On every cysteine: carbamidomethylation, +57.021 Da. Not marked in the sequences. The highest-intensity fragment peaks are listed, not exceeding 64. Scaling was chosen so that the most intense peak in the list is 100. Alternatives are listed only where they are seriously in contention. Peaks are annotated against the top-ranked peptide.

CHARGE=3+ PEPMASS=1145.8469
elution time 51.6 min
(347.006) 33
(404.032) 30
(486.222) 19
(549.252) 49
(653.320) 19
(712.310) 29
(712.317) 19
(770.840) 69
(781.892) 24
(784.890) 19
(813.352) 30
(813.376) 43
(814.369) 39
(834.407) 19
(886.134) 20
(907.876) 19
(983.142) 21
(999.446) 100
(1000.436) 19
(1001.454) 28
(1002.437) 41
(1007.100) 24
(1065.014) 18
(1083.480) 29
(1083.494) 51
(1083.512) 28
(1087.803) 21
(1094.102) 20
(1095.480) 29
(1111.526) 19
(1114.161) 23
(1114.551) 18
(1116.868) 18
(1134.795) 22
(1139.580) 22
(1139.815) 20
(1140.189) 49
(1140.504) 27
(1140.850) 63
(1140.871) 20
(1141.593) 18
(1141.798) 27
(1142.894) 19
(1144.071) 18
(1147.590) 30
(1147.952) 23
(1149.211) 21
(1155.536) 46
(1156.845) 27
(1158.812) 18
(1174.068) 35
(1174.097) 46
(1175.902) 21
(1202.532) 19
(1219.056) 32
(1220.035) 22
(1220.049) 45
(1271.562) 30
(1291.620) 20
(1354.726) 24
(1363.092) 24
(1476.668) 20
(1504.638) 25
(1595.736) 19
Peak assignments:
y5	549.252
y6	712.317
y8	999.446
y10	1155.536
y18++	1002.437
b5	486.222
b20++	1083.512
p-NH3+++	1140.189
What it could be: {"AVDAETAEK[Carbamyl]AFKQYANDNGVDGVWTYDDATK": "25%", "AVDAETAEKAFK[Carbamyl]QYANDNGVDGVWTYDDATK": "15%"}
Same sequence; the site is what is uncertain.
Observed mass: 3434.519 Da

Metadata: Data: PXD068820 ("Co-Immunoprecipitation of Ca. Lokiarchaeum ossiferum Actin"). Sample organism: Candidatus Lokiarchaeum ossiferum. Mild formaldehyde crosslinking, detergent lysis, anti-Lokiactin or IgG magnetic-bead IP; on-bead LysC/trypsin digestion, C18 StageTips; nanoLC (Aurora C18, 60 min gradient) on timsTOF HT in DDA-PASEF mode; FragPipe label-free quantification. The sample: material: formaldehyde-crosslinked cell lysate; treatment: anti-Lokiactin antibody pull-down; extract: immunoprecipitation, on-bead digest. Proteins were subjected to digestion with trypsin. Spectra were acquired on timsTOF HT.